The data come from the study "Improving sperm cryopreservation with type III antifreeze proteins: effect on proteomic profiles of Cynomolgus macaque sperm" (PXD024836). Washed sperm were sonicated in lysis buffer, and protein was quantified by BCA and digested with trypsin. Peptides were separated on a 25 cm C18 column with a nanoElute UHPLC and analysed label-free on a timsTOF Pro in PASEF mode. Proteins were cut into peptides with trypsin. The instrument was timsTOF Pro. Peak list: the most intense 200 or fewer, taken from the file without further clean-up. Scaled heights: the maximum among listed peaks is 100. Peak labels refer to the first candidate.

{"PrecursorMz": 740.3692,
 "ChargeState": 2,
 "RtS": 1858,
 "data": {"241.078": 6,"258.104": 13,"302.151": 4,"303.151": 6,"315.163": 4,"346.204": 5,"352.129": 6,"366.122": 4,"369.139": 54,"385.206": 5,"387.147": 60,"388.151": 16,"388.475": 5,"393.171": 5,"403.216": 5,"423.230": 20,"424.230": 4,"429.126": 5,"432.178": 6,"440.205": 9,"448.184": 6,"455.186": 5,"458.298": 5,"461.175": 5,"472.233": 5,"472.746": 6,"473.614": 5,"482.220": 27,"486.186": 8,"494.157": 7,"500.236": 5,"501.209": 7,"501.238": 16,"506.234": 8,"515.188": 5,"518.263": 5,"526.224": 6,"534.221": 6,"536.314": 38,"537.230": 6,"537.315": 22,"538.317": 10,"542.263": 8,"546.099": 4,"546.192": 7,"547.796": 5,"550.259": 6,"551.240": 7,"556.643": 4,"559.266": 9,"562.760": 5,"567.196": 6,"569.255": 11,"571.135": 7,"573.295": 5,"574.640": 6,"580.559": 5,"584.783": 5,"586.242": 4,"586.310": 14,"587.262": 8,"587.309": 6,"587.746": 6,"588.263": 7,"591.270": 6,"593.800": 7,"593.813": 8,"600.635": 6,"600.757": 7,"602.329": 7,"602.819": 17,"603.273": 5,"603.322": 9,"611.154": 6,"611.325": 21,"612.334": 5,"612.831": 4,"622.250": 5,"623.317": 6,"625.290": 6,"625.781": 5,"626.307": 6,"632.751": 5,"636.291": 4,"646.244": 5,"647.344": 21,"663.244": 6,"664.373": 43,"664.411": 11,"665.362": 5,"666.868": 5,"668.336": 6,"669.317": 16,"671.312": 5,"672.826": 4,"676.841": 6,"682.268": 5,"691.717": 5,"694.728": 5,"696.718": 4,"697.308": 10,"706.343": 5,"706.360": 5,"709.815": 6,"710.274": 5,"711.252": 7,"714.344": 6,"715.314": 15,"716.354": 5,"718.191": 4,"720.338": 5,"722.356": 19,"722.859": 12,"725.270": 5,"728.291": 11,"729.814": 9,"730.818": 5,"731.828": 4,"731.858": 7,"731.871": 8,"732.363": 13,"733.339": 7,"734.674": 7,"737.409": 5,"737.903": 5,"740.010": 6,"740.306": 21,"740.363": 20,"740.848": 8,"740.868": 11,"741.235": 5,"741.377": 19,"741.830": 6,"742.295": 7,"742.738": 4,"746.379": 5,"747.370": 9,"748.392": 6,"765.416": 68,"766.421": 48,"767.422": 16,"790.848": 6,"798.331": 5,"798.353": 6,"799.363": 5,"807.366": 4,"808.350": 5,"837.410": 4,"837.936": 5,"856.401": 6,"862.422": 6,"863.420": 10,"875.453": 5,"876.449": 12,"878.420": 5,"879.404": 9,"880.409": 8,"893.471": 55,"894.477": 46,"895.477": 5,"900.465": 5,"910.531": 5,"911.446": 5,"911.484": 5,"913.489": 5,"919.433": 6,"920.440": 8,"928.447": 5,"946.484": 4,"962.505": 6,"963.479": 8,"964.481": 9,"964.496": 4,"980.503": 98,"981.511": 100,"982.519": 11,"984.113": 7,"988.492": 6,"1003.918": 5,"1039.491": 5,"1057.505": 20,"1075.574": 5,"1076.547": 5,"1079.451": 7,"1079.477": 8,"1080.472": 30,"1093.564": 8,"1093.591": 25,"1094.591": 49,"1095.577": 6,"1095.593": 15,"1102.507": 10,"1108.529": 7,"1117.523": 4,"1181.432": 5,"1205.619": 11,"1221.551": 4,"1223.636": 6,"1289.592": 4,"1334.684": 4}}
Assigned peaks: 423.230 is y3 +FTR; 536.314 is y4 +L; 664.373 is y5 +Q; 765.416 is y6 +T; 893.471 is y7 +Q; 980.503 is y8 +S; 1093.591 is y9 +L; 611.325 is y10(2+) +Q; 387.147 is b3 +EEQ; 500.236 is b4 +L; 587.262 is b5 +S; 715.314 is b6 +Q; 1057.505 is b9 +TQL; 647.344 is y5-NH3; 748.392 is y6-NH3; 875.453 is y7-H2O; 876.449 is y7-NH3; 962.505 is y8-H2O; 963.479 is y8-NH3; 1075.574 is y9-H2O; 602.329 is y10-H2O(2+); 602.819 is y10-NH3(2+); 241.078 is b2-H2O; 369.139 is b3-H2O; 482.220 is b4-H2O; 569.255 is b5-H2O; 697.308 is b6-H2O; 798.353 is b7-H2O; 1039.491 is b9-H2O; 472.233 is a4; 559.266 is a5; 731.858 is prec-NH3(2+); 740.363 is prec(2+); 258.104 is EQ internal; 388.151 is b3 iso1; 424.230 is y3 iso1; 537.315 is y4 iso1; 538.317 is y4 iso2; 603.322 is y10-NH3(2+) iso1; 740.868 is prec(2+) iso1; 766.421 is y6 iso1; 767.422 is y6 iso2; 799.363 is b7-H2O iso1; 894.477 is y7 iso1; 895.477 is y7 iso2; 964.481 is y8-NH3 iso1; 981.511 is y8 iso1; 982.519 is y8 iso2
Best candidate: EEQLSQTQLFTR (99%)
Elemental formula: C63H102N18O23
Precursor mass error: -8.6 ppm
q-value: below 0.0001